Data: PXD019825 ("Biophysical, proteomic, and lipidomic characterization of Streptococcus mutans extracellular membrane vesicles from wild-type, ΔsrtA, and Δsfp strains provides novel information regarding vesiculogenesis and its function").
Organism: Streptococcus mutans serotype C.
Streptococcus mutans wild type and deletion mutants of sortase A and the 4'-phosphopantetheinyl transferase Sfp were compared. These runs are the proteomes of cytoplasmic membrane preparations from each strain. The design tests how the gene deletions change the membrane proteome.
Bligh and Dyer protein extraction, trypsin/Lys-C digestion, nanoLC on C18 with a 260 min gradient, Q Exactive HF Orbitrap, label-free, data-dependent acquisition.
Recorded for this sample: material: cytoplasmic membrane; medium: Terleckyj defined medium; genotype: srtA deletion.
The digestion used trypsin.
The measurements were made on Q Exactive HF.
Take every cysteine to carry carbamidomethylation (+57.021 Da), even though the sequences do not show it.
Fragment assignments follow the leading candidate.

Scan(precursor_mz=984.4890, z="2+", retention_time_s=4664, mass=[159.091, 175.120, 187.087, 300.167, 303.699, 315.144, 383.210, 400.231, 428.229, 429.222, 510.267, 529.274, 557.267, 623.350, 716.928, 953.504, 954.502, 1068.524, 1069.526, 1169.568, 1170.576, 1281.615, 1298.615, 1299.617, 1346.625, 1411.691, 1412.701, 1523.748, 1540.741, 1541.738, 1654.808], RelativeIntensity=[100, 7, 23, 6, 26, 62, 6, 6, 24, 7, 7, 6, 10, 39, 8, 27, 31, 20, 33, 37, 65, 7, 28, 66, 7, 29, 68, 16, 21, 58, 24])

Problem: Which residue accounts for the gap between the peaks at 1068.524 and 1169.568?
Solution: Spacing 101.044 -> threonine (T), residue mass 101.048.

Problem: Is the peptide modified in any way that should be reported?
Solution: None.

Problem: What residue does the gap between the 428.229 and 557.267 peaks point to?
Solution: The two peaks differ by 129.038; this matches glutamate (E), residue mass 129.043.

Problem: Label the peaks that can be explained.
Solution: [(175.120, "y1 +R"), (510.267, "y4 +AYT"), (623.350, "y5 +I"), (953.504, "y8 +SKD"), (1068.524, "y9 +D"), (1169.568, "y10 +T"), (1298.615, "y11 +E"), (1411.691, "y12 +L"), (1540.741, "y13 +E"), (315.144, "b3 +GAW"), (428.229, "b4 +L"), (557.267, "b5 +E"), (1281.615, "y11-NH3"), (400.231, "a4"), (529.274, "a5"), (300.167, "internal-WL"), (159.091, "W immonium"), (954.502, "y8 isotope")]

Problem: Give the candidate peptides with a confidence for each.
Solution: GAWLELETDSKDIAYTR (confidence 0.99)

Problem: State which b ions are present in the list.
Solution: b3, b4 and b5.

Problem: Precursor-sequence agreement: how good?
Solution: We calculate m/z 984.4891, so the error is -0.1 ppm.